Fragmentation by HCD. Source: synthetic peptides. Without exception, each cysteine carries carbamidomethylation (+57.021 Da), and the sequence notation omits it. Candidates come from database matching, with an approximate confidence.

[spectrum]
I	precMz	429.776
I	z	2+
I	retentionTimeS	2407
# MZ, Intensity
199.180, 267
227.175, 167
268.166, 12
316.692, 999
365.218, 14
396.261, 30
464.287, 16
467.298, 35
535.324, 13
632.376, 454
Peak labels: 365.218 = y3; 464.287 = y4; 535.324 = y5; 268.166 = y5++; 632.376 = y6; 316.692 = y6++; 227.175 = b2; 199.180 = a2; 396.261 = int. PAVK; 467.298 = int. PAVKA
Possible identities:
* IIPAVKAF - 99%
Modifications: none; Elemental formula: C43H71N9O9; Intensity explained: 100%; Bond coverage: 4 of 7